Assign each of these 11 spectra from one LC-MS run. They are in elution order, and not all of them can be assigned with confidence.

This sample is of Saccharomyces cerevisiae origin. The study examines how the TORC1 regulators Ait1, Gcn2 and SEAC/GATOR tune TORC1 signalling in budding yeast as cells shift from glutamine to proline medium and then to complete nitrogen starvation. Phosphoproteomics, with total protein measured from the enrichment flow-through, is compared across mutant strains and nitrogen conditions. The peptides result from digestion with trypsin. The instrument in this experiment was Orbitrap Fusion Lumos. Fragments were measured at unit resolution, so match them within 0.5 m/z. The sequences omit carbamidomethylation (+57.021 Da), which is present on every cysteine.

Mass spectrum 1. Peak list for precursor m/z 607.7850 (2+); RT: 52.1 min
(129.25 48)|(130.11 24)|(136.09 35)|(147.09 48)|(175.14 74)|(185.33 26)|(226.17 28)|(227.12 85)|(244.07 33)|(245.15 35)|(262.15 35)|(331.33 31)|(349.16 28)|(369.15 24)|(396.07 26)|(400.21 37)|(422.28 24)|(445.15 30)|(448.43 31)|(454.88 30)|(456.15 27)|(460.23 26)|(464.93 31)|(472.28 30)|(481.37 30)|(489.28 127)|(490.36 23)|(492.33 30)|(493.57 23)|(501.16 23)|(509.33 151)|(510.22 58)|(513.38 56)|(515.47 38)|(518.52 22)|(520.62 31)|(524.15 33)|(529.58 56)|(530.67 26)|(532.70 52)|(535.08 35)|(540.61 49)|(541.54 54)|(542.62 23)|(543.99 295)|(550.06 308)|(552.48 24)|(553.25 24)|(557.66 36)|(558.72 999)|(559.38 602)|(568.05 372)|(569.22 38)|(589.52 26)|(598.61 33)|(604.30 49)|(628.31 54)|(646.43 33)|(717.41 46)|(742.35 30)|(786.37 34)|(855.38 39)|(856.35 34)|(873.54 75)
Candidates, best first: {"SRSS[+79.9663]IDNISR": 0.85, "SRS[+79.9663]SIDNISR": 0.10}
The doubt is over which residue is modified.
PTMs: phosphorylation on S4; Mass error: +8.4 ppm; Intensity explained: 37%; Bond coverage: 5 of 9
Peak annotations, assuming the first:
(129.25 48) <?>|(130.11 24) <?>|(136.09 35) <?>|(147.09 48) <?>|(175.14 74) <y(1)>|(185.33 26) <?>|(226.17 28) <b(2)-H2O>|(227.12 85) <b(2)-NH3>|(244.07 33) <?>|(245.15 35) <y(2)-NH3>|(262.15 35) <y(2)>|(331.33 31) <?>|(349.16 28) <?>|(369.15 24) <?>|(396.07 26) <?>|(400.21 37) <b(4)-H3PO4>|(422.28 24) <?>|(445.15 30) <?>|(448.43 31) <?>|(454.88 30) <?>|(456.15 27) <?>|(460.23 26) <?>|(464.93 31) <?>|(472.28 30) <?>|(481.37 30) <?>|(489.28 127) <y(4)>|(490.36 23) <y(4) isotope>|(492.33 30) <?>|(493.57 23) <?>|(501.16 23) <?>|(509.33 151) <?>|(510.22 58) <?>|(513.38 56) <b(5)-H3PO4>|(515.47 38) <?>|(518.52 22) <?>|(520.62 31) <?>|(524.15 33) <?>|(529.58 56) <?>|(530.67 26) <?>|(532.70 52) <?>|(535.08 35) <?>|(540.61 49) <?>|(541.54 54) <?>|(542.62 23) <?>|(543.99 295) <?>|(550.06 308) <?>|(552.48 24) <?>|(553.25 24) <?>|(557.66 36) <?>|(558.72 999) <p-H3PO4²⁺>|(559.38 602) <?>|(568.05 372) <?>|(569.22 38) <?>|(589.52 26) <?>|(598.61 33) <?>|(604.30 49) <y(5)>|(628.31 54) <b(6)-H3PO4>|(646.43 33) <?>|(717.41 46) <y(6)>|(742.35 30) <b(7)-H3PO4>|(786.37 34) <y(7)-H3PO4>|(855.38 39) <b(8)-H3PO4>|(856.35 34) <?>|(873.54 75) <y(8)-H3PO4>

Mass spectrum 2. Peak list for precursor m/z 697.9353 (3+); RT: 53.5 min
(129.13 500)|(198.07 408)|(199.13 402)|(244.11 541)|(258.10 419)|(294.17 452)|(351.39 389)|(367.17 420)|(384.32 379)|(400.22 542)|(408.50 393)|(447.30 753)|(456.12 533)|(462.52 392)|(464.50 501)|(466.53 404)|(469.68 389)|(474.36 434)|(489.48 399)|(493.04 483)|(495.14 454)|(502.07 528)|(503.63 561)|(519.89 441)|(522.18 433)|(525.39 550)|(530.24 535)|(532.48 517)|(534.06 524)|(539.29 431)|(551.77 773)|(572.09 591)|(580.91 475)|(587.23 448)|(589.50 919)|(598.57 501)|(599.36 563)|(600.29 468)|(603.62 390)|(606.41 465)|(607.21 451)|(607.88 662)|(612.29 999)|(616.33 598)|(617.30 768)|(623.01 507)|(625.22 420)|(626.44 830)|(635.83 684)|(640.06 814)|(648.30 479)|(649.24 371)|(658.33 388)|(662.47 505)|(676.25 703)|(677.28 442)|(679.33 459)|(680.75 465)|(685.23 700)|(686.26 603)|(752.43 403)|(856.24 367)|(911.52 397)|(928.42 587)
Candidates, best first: {"DNRDS[+79.9663]DQDQDFSSAHM[+15.9949]K": 0.55}
Peak annotations:
(129.13 500) <?>|(198.07 408) <?>|(199.13 402) <?>|(244.11 541) <?>|(258.10 419) <?>|(294.17 452) <y(2)>|(351.39 389) <?>|(367.17 420) <?>|(384.32 379) <?>|(400.22 542) <?>|(408.50 393) <?>|(447.30 753) <?>|(456.12 533) <?>|(462.52 392) <?>|(464.50 501) <?>|(466.53 404) <?>|(469.68 389) <y(8)²⁺>|(474.36 434) <?>|(489.48 399) <?>|(493.04 483) <?>|(495.14 454) <?>|(502.07 528) <y(4)>|(503.63 561) <?>|(519.89 441) <?>|(522.18 433) <?>|(525.39 550) <?>|(530.24 535) <?>|(532.48 517) <?>|(534.06 524) <y(9)²⁺>|(539.29 431) <?>|(551.77 773) <?>|(572.09 591) <?>|(580.91 475) <?>|(587.23 448) <?>|(589.50 919) <?>|(598.57 501) <?>|(599.36 563) <?>|(600.29 468) <?>|(603.62 390) <?>|(606.41 465) <?>|(607.21 451) <?>|(607.88 662) <?>|(612.29 999) <?>|(616.33 598) <?>|(617.30 768) <?>|(623.01 507) <?>|(625.22 420) <?>|(626.44 830) <?>|(635.83 684) <?>|(640.06 814) <?>|(648.30 479) <?>|(649.24 371) <?>|(658.33 388) <?>|(662.47 505) <?>|(676.25 703) <y(6)>|(677.28 442) <?>|(679.33 459) <?>|(680.75 465) <?>|(685.23 700) <?>|(686.26 603) <?>|(752.43 403) <b(12)²⁺>|(856.24 367) <?>|(911.52 397) <?>|(928.42 587) <?>

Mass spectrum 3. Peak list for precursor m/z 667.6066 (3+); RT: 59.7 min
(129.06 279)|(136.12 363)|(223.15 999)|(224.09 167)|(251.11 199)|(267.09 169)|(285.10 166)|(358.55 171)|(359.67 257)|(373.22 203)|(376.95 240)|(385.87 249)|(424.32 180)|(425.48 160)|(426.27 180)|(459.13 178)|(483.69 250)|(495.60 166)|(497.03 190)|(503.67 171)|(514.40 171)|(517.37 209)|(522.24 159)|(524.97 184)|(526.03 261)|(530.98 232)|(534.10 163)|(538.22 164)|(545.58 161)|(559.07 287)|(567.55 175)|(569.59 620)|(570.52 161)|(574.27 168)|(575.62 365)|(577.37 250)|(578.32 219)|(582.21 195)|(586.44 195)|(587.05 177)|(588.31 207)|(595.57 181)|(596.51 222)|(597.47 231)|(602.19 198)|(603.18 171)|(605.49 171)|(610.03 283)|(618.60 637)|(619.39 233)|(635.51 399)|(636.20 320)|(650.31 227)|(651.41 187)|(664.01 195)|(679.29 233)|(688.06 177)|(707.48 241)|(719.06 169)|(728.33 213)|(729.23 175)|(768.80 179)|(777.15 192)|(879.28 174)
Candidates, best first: no confident match

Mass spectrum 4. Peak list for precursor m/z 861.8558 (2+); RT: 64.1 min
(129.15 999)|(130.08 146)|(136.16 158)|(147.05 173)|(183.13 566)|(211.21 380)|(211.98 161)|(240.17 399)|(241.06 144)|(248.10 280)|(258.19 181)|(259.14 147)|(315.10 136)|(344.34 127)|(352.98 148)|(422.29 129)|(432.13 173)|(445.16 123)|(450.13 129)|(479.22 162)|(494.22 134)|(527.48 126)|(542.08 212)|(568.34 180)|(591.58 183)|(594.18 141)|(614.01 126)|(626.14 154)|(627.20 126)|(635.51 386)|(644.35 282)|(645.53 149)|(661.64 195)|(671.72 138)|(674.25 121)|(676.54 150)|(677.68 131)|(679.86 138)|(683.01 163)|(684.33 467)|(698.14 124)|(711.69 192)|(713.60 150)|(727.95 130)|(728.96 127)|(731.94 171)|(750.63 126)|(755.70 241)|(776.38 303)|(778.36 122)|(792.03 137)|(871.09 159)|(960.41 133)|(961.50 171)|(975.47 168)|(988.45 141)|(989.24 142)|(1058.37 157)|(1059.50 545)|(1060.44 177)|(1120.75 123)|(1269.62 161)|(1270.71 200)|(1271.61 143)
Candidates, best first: no peptide assigned

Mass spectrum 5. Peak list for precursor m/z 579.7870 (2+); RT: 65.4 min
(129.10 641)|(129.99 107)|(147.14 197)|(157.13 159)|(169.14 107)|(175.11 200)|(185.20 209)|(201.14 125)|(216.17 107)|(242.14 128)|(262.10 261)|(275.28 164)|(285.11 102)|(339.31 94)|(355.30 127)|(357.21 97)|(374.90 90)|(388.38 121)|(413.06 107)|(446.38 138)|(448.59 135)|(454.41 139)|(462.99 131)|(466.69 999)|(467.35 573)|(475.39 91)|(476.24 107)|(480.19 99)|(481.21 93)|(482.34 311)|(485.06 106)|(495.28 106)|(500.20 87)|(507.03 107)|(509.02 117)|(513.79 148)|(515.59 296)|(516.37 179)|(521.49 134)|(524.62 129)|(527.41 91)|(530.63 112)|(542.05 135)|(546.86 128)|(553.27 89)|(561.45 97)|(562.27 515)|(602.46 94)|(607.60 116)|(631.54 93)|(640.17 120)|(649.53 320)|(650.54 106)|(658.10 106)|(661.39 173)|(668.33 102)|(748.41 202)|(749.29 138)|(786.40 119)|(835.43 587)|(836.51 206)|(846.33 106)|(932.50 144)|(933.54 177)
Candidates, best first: unidentified

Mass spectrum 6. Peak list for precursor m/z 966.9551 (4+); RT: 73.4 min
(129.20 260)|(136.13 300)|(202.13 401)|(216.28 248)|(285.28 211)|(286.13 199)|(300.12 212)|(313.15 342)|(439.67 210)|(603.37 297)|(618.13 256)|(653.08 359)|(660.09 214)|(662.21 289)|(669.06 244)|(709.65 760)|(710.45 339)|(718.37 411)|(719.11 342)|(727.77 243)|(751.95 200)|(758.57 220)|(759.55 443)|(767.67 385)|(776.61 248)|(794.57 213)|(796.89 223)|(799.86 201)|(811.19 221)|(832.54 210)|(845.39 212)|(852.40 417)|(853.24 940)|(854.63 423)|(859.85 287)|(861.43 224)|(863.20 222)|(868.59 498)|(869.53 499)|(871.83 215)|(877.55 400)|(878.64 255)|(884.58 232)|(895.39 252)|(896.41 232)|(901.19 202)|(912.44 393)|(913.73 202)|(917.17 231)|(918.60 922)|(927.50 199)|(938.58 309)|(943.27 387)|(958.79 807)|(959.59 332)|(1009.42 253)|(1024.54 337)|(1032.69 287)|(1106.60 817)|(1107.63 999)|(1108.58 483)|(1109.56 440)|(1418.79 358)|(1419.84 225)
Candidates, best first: {"S[+79.9663]RRS[+79.9663]LPSSSTTNTNSNVPDPSTPSKPNLEVNHQR": 0.20, "S[+79.9663]RRSLPSSS[+79.9663]TTNTNSNVPDPSTPSKPNLEVNHQR": 0.05, "S[+79.9663]RRSLPSS[+79.9663]STTNTNSNVPDPSTPSKPNLEVNHQR": 0.05, "S[+79.9663]RRSLPS[+79.9663]SSTTNTNSNVPDPSTPSKPNLEVNHQR": 0.05}
The doubt is over which residue is modified.
Peak annotations, assuming the first:
(129.20 260) <?>|(136.13 300) <?>|(202.13 401) <?>|(216.28 248) <?>|(285.28 211) <y(2)-H2O>|(286.13 199) <?>|(300.12 212) <?>|(313.15 342) <?>|(439.67 210) <?>|(603.37 297) <?>|(618.13 256) <y(10)²⁺ or b(17)-H3PO4³⁺>|(653.08 359) <y(5)>|(660.09 214) <?>|(662.21 289) <b(5)-H3PO4>|(669.06 244) <b(12)-H3PO4²⁺>|(709.65 760) <?>|(710.45 339) <?>|(718.37 411) <?>|(719.11 342) <?>|(727.77 243) <?>|(751.95 200) <?>|(758.57 220) <?>|(759.55 443) <?>|(767.67 385) <?>|(776.61 248) <b(14)-H3PO4²⁺>|(794.57 213) <?>|(796.89 223) <?>|(799.86 201) <?>|(811.19 221) <y(22)³⁺>|(832.54 210) <?>|(845.39 212) <b(24)-H3PO4³⁺>|(852.40 417) <?>|(853.24 940) <?>|(854.63 423) <?>|(859.85 287) <?>|(861.43 224) <?>|(863.20 222) <?>|(868.59 498) <?>|(869.53 499) <?>|(871.83 215) <?>|(877.55 400) <?>|(878.64 255) <?>|(884.58 232) <?>|(895.39 252) <y(7)>|(896.41 232) <?>|(901.19 202) <?>|(912.44 393) <?>|(913.73 202) <?>|(917.17 231) <?>|(918.60 922) <?>|(927.50 199) <b(7)-NH3>|(938.58 309) <?>|(943.27 387) <?>|(958.79 807) <y(17)²⁺>|(959.59 332) <?>|(1009.42 253) <y(8)>|(1024.54 337) <?>|(1032.69 287) <b(19)-H3PO4²⁺>|(1106.60 817) <y(9)>|(1107.63 999) <?>|(1108.58 483) <?>|(1109.56 440) <?>|(1418.79 358) <y(12)>|(1419.84 225) <y(12) isotope>

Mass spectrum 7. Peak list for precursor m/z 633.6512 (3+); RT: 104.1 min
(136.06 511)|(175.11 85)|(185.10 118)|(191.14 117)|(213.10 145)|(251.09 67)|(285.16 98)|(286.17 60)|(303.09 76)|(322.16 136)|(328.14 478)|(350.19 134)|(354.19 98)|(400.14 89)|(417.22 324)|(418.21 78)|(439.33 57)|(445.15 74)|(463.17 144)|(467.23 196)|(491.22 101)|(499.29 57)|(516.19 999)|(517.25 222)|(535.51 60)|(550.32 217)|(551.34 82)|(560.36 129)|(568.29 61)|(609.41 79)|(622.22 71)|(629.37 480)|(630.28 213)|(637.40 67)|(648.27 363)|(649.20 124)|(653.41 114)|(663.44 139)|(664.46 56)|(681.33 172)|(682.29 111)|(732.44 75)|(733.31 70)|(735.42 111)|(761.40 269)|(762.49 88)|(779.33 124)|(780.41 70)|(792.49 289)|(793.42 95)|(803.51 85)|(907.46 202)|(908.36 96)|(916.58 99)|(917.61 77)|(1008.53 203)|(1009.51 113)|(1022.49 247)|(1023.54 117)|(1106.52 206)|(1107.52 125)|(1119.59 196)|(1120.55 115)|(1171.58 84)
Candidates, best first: unknown

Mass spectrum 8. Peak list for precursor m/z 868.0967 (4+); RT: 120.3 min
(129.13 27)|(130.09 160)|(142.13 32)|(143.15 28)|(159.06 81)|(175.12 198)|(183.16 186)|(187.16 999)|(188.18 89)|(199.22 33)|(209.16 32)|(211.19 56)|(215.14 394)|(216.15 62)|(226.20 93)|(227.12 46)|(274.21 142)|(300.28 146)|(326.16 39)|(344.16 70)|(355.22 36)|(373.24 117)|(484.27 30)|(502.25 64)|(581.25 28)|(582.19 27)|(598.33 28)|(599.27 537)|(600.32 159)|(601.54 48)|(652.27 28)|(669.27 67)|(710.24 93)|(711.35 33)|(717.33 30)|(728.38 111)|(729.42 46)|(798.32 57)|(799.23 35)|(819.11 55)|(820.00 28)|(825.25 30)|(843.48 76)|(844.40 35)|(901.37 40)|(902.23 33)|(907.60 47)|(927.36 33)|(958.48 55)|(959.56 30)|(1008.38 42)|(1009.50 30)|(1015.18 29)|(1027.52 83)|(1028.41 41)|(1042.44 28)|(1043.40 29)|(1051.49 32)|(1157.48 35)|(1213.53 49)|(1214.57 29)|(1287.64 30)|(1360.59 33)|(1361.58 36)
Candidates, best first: unidentified

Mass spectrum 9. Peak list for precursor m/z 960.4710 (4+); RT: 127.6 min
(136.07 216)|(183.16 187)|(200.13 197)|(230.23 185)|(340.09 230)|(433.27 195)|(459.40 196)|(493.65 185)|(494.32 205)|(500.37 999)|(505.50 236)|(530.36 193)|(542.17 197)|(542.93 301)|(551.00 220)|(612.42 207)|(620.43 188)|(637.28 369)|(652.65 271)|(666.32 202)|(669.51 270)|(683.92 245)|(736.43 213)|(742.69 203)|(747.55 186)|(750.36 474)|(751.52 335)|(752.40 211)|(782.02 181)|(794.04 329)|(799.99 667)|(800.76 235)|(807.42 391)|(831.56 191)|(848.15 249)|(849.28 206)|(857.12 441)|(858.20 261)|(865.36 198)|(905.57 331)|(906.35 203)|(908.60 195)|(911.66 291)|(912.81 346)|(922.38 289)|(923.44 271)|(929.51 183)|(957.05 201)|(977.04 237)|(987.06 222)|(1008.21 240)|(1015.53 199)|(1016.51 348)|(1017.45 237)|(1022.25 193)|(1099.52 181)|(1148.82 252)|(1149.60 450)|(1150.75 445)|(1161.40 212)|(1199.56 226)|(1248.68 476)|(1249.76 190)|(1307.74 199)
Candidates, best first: {"S[+79.9663]ILHT[+79.9663]IRNSIASGADLPIENDNVVNLGDLHPNNR": 0.55, "S[+79.9663]ILHTIRNS[+79.9663]IASGADLPIENDNVVNLGDLHPNNR": 0.20, "SILHT[+79.9663]IRNS[+79.9663]IASGADLPIENDNVVNLGDLHPNNR": 0.05}
The doubt is over which residue is modified.
Peak annotations, assuming the first:
(136.07 216) <?>|(183.16 187) <b(2)-H3PO4>|(200.13 197) <?>|(230.23 185) <?>|(340.09 230) <?>|(433.27 195) <b(4)-H3PO4 or y(7)²⁺>|(459.40 196) <?>|(493.65 185) <?>|(494.32 205) <?>|(500.37 999) <y(4)>|(505.50 236) <?>|(530.36 193) <?>|(542.17 197) <?>|(542.93 301) <b(9)-H3PO4²⁺>|(551.00 220) <?>|(612.42 207) <?>|(620.43 188) <?>|(637.28 369) <y(5)>|(652.65 271) <?>|(666.32 202) <?>|(669.51 270) <?>|(683.92 245) <b(11)²⁺>|(736.43 213) <?>|(742.69 203) <?>|(747.55 186) <?>|(750.36 474) <y(6)>|(751.52 335) <?>|(752.40 211) <?>|(782.02 181) <?>|(794.04 329) <?>|(799.99 667) <b(15)-H3PO4²⁺>|(800.76 235) <?>|(807.42 391) <?>|(831.56 191) <?>|(848.15 249) <?>|(849.28 206) <?>|(857.12 441) <?>|(858.20 261) <?>|(865.36 198) <y(7)>|(905.57 331) <b(16)²⁺>|(906.35 203) <?>|(908.60 195) <?>|(911.66 291) <?>|(912.81 346) <?>|(922.38 289) <y(8)>|(923.44 271) <?>|(929.51 183) <?>|(957.05 201) <?>|(977.04 237) <?>|(987.06 222) <?>|(1008.21 240) <?>|(1015.53 199) <y(18)²⁺>|(1016.51 348) <?>|(1017.45 237) <?>|(1022.25 193) <?>|(1099.52 181) <?>|(1148.82 252) <?>|(1149.60 450) <y(10)>|(1150.75 445) <?>|(1161.40 212) <?>|(1199.56 226) <?>|(1248.68 476) <y(11)>|(1249.76 190) <y(11) isotope>|(1307.74 199) <?>

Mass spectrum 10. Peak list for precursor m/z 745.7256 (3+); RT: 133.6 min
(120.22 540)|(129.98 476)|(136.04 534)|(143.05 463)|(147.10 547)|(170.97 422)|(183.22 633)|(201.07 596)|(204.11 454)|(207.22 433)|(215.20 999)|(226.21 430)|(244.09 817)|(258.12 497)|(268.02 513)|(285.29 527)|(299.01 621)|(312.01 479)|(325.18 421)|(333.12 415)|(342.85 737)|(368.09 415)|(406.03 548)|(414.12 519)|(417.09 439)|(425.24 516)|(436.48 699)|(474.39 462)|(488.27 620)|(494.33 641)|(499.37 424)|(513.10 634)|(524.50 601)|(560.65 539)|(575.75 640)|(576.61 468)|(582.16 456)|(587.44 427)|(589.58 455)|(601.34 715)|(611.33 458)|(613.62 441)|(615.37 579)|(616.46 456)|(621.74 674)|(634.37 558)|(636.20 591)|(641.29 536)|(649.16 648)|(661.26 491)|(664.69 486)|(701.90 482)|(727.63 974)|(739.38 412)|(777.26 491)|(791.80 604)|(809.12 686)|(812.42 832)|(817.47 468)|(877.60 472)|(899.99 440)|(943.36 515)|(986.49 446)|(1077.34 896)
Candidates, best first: not identified

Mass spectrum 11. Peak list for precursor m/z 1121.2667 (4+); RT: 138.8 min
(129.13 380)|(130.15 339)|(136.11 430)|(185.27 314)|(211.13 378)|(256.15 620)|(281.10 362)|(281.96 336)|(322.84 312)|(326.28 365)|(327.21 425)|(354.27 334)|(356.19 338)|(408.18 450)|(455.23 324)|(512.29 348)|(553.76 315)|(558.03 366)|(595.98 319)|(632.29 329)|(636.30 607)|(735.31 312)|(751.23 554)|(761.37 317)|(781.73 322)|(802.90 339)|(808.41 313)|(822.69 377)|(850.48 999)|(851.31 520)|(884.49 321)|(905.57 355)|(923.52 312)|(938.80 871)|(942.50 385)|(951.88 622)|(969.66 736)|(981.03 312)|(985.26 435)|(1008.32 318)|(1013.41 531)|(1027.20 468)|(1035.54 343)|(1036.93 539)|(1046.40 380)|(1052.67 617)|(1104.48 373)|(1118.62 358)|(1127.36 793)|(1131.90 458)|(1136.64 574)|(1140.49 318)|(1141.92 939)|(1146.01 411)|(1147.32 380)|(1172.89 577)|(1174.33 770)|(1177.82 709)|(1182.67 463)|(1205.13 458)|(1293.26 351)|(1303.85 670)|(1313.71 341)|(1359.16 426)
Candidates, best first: no peptide assigned